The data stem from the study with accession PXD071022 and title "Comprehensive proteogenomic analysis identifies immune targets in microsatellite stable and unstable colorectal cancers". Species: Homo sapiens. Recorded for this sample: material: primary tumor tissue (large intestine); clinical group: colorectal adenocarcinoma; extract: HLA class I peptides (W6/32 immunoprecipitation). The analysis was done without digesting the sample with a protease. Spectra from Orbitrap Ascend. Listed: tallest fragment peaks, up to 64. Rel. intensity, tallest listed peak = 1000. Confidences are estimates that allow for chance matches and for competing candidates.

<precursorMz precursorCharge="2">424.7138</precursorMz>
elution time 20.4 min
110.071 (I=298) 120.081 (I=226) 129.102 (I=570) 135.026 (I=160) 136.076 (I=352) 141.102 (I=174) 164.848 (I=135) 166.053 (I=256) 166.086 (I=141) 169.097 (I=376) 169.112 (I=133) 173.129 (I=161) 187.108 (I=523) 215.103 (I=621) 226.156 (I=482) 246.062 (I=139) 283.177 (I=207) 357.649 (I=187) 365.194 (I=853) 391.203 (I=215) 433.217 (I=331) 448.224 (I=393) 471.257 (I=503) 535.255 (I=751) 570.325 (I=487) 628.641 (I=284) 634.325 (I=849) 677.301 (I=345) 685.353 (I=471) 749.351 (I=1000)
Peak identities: 166.053 y1 +M[Oxidation]; 391.203 y3 +PK; 448.224 y4 +G; 535.255 y5 +S; 634.325 y6 +V; 749.351 y7 +D; 215.103 b2 +VD; 471.257 y5-CH4SO; 570.325 y6-CH4SO; 685.353 y7-CH4SO; 187.108 a2; 283.177 int. GPK
Interpretation: VDVSGPKM[Oxidation] [secure, 99%]
Molecular formula: C35H61N9O13S
Monoisotopic mass: 847.4110 Da
Error: +2.5 ppm
Share of listed intensity explained: 54%
Backbone bonds with an ion: 6 of 7
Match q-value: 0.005
Protein: Neuroblast differentiation-associated protein AHNAK (AHNAK, Q09666)
Organism: Homo sapiens
Neutral mass: 847.413 Da